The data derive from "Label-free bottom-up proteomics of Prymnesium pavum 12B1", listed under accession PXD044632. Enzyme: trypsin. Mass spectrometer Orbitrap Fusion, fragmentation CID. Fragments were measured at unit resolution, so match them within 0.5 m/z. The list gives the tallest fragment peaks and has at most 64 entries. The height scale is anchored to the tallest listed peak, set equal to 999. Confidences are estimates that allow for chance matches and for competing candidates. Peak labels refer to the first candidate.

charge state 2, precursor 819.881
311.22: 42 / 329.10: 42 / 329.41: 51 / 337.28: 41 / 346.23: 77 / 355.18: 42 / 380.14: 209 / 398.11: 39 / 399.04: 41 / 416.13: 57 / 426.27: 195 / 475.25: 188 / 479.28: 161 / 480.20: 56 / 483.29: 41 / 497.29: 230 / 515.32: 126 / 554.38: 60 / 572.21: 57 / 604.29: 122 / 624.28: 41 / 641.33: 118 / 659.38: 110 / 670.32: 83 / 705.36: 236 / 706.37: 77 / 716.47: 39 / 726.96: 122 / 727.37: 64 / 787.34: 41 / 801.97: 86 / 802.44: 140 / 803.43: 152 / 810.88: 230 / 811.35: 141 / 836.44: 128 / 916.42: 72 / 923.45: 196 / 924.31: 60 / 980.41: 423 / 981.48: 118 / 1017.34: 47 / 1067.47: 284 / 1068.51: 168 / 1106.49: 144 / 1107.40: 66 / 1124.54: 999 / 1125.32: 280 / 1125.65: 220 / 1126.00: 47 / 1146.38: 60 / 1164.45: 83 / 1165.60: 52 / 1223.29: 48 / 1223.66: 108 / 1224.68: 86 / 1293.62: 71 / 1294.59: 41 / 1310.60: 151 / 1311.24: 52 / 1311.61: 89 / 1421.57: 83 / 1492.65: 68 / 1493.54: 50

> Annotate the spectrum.
b4-H2O (311.22), y3 (346.23), b5-H2O (398.11), b5 (416.13), y4 (475.25), b6-H2O (497.29), b6 (515.32), b7-H2O (554.38), b7 (572.21), y5 (604.29), b8-H2O (641.33), b8 (659.38), y6 (705.36), y6 13C (706.37), b9 (716.47), y15^2 (726.96), b10 (803.43), prec-H2O^2 (810.88), y7 (836.44), b11-H2O (916.42), y8 (923.45), y8 13C (924.31), y9 (980.41), y9 13C (981.48), b12-H2O (1017.34), y10 (1067.47), y10 13C (1068.51), y11-H2O (1106.49), y11 (1124.54), b13 (1164.45), b13 13C (1165.60), y12 (1223.66), y12 13C (1224.68), y13 (1310.60), b15 (1421.57), b16 (1492.65), b16 13C (1493.54)

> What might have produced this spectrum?
  SVAASVGSGSMTEEQAK, probability 99%

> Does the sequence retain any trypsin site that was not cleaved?
No missed sites.

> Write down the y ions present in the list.
y3, y4, y5, y6, y7, y8, y9, y10, y11, y12, y13 and y15.

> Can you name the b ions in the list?
b5, b6, b7, b8, b9, b10, b13, b15 and b16.